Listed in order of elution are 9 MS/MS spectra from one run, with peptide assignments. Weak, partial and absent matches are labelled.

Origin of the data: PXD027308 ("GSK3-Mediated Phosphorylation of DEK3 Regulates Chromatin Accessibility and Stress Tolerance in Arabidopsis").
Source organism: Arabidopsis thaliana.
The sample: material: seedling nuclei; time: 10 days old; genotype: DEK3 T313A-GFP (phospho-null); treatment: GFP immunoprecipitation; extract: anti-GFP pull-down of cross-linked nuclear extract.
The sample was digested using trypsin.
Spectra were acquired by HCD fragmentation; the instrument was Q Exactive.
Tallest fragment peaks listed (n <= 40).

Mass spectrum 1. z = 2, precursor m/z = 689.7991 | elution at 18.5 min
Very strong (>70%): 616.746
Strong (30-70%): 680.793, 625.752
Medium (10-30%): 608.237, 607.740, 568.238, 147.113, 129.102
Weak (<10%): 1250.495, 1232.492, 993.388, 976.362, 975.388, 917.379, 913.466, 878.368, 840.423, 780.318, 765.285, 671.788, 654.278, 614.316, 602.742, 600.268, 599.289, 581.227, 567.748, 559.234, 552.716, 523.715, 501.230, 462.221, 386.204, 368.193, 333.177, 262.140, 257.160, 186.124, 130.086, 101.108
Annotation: no assignments
First choice: unknown
Measured neutral mass: 1377.584 Da

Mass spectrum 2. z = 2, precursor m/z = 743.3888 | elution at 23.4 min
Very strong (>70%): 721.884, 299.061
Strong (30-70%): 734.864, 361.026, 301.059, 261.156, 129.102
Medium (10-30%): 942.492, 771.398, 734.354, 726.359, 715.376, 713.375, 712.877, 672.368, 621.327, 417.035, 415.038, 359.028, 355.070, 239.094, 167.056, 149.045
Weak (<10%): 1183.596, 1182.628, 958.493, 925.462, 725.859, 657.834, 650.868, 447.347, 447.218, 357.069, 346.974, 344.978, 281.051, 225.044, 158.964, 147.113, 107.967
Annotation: 129.102 (y1-H2O) | 147.113 (y1) | 261.156 (y2) | 447.218 (y4) | 715.376 (y6) | 734.864 (precursor-NH3²⁺) | 771.398 (b7)
First choice: KLNESQAPK[Carbamyl]ADNK, very low, 20% or K[Carbamyl]LNESQAPKADNK, very low, 20%
Measured neutral mass: 1484.763 Da

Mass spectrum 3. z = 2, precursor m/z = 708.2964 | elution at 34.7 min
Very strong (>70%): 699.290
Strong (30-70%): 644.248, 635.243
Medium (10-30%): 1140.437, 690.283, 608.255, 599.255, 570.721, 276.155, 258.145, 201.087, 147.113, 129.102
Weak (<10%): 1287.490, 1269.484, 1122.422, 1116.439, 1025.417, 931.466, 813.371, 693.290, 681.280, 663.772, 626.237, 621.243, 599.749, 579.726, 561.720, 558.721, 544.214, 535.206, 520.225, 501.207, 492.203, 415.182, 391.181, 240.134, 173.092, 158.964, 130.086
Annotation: 129.102 (y1-H2O) | 130.086 (y1-NH3) | 147.113 (y1) | 173.092 (a2) | 201.087 (b2) | 258.145 (y2-H2O) | 276.155 (y2) | 391.181 (y3) | 415.182 (b4) | 492.203 (y8-H2O²⁺) | 501.207 (y8²⁺) | 520.225 (y4) | 558.721 (y9²⁺) | 561.720 (b10-H2O²⁺) | 570.721 (b10²⁺) | 599.255 (y10-H2O²⁺) | 608.255 (y10²⁺) | 626.237 (b11-H2O²⁺) | 635.243 (b11²⁺) | 663.772 (y11-H2O²⁺) | 699.290 (precursor-H2O²⁺) | 1025.417 (b9) | 1116.439 (y9) | 1122.422 (b10-H2O) | 1140.437 (b10) | 1269.484 (b11)
First choice: AEVDESKVEDEK with a calcium ion in place of two protons (+37.947 Da) (unlocalised), fairly high, 90%
Measured neutral mass: 1414.578 Da

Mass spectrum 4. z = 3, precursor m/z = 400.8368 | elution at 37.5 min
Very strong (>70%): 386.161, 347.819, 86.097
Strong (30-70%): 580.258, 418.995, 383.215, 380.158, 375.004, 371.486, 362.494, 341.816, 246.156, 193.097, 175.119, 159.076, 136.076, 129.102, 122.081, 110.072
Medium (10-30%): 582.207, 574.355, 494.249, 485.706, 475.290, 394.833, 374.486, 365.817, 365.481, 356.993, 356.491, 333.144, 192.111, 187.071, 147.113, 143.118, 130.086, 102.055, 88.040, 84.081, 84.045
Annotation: 88.040 (a1) | 110.072 (H immonium) | 136.076 (Y immonium) | 159.076 (a2) | 175.119 (y1) | 187.071 (b2) | 192.111 (y3²⁺) | 246.156 (y2) | 362.494 (y9³⁺) | 383.215 (y3) | 394.833 (precursor-H2O³⁺)
First choice: DAVTYTEHAR + a calcium ion in place of two protons (+37.947 Da) (site open), very low, 30%
Measured neutral mass: 1199.489 Da

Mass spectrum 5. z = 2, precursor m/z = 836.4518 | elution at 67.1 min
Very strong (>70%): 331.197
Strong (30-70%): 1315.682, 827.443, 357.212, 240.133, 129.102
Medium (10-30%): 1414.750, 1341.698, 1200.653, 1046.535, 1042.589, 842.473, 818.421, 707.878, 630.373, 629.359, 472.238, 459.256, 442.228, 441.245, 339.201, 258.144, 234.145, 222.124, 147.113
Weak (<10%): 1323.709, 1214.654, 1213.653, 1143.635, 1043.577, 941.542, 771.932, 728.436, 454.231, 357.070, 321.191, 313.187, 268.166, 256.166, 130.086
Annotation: 129.102 (y1-H2O) | 130.086 (y1-NH3) | 147.113 (y1) | 234.145 (y2) | 240.133 (b2-H2O) | 258.144 (b2) | 313.187 (y3-H2O) | 331.197 (y3) | 339.201 (b3-H2O) | 357.212 (b3) | 441.245 (y4-H2O) | 442.228 (y4-NH3) | 454.231 (b4-H2O) | 459.256 (y4) | 472.238 (b4) | 629.359 (y6) | 707.878 (y14²⁺) | 728.436 (y7) | 771.932 (y15²⁺) | 827.443 (precursor-H2O²⁺) | 842.473 (y8) | 941.542 (y9) | 1042.589 (y10) | 1143.635 (y11) | 1200.653 (y12) | 1315.682 (y13) | 1341.698 (b13) | 1414.750 (y14)
First choice: EKVN[Deamidated]GTTVNVGIQPSK, high, 99%
Formula: C71H122N20O26 | Monoisotopic mass: 1670.8839 Da | Explained intensity: 86% | Backbone bonds with an ion: 14 of 15 | Organism: Arabidopsis thaliana | Measured neutral mass: 1670.889 Da

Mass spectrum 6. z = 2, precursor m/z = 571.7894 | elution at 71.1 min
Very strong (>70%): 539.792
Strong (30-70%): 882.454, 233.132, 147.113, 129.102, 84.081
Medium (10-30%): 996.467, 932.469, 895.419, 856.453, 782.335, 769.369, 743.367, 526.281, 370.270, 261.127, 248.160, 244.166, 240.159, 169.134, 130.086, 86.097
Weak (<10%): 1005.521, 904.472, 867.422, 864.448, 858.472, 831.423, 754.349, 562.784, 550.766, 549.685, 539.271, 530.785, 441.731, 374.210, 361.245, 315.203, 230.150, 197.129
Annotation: 84.081 (K-NH3 immonium) | 86.097 (L/I immonium) | 129.102 (y1-H2O) | 130.086 (y1-NH3) | 147.113 (y1) | 197.129 (b2-CH4SO) | 230.150 (y2-H2O) | 233.132 (a2) | 248.160 (y2) | 261.127 (b2) | 361.245 (y3) | 374.210 (b3) | 441.731 (y7²⁺) | 539.792 (precursor-CH4SO²⁺) | 562.784 (precursor-H2O²⁺) | 769.369 (y6) | 782.335 (b6) | 831.423 (b7-CH4SO) | 864.448 (y7-H2O) | 867.422 (a7) | 882.454 (y7) | 895.419 (b7) | 932.469 (b8-CH4SO) | 996.467 (b8)
First choice: M[Oxidation]IIQEELTK + a sodium ion in place of a proton (+21.982 Da) (site open), fairly high, 90%
Measured neutral mass: 1141.564 Da

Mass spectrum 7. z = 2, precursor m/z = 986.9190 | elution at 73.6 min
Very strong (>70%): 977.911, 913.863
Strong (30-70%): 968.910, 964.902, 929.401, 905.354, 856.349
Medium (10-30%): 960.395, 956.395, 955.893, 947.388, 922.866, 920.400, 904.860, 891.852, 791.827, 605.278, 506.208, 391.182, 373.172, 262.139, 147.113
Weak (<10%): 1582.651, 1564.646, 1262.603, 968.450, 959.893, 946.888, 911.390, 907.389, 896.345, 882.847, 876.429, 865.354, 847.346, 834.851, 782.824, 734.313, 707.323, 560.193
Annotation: 147.113 (y1) | 262.139 (y2) | 373.172 (y3-H2O) | 391.182 (y3) | 506.208 (y4) | 560.193 (b6) | 605.278 (y5) | 707.323 (y12²⁺) | 734.313 (b14²⁺) | 782.824 (b15-H2O²⁺) | 791.827 (b15²⁺) | 847.346 (b16-H2O²⁺) | 856.349 (b16²⁺) | 876.429 (y8) | 904.860 (b17-H2O²⁺) | 905.354 (b17-NH3²⁺) | 913.863 (b17²⁺) | 920.400 (y17-H2O²⁺) | 929.401 (y17²⁺) | 977.911 (precursor-H2O²⁺) | 1564.646 (b15-H2O) | 1582.651 (b15)
First choice: DGNTGDIKEEGTLVDEDK and a calcium ion in place of two protons (+37.947 Da), position not fixed by the fragments, low, 40%
Measured neutral mass: 1971.823 Da

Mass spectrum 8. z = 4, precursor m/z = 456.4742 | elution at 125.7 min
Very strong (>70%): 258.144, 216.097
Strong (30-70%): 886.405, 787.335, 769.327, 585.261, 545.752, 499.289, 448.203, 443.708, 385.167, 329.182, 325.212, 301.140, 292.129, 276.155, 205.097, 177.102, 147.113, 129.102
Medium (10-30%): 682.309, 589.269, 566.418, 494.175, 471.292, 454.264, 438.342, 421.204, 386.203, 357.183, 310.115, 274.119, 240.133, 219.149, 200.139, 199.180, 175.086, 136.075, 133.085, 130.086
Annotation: 129.102 (y1-H2O) | 130.086 (y1-NH3) | 147.113 (y1) | 177.102 (GF-CO internal) | 205.097 (GF internal) | 216.097 (b2) | 258.144 (y2-H2O) | 274.119 (GFS-H2O internal) | 276.155 (y2) | 292.129 (GFS internal) | 310.115 (HGD internal) | 329.182 (b3) | 385.167 (y6-H2O²⁺) | 443.708 (y7²⁺) | 448.203 (y4) | 471.292 (a5) | 499.289 (b5) | 545.752 (y9²⁺) | 585.261 (y5) | 589.269 (y10²⁺) | 682.309 (y12-H2O²⁺) | 769.327 (y6-H2O) | 787.335 (y6) | 886.405 (y7)
First choice: TNILGFSGFVW[Oxidation]HGDEK, fairly high, 90%
Formula: C84H119N21O25 | Monoisotopic mass: 1821.8686 Da | Explained intensity: 72% | Backbone bonds with an ion: 11 of 15 | Measured neutral mass: 1821.868 Da

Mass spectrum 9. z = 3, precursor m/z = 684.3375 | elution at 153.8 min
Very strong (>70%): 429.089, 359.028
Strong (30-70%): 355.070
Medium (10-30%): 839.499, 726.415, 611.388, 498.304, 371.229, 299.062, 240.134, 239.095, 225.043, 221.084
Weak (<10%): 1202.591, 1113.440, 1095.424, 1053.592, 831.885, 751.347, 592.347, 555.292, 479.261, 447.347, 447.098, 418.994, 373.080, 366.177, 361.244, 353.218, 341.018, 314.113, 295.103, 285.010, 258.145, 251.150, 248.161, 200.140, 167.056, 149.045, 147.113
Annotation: 147.113 (y1) | 240.134 (b2-H2O) | 248.161 (y2) | 258.145 (b2) | 353.218 (b3-H2O) | 361.244 (y3) | 366.177 (DIH internal) | 371.229 (b3) | 479.261 (LDIH internal) | 498.304 (y4) | 555.292 (b4-H2O) | 611.388 (y5) | 726.415 (y6) | 831.885 (y13-H2O²⁺) | 839.499 (y7) | 1053.592 (y9) | 1095.424 (b8-H2O) | 1113.440 (b8) | 1202.591 (y10)
First choice: EKLW[+15.9949]EFC[+45.9877]DVLDIHITK, low, 40%
Measured neutral mass: 2049.991 Da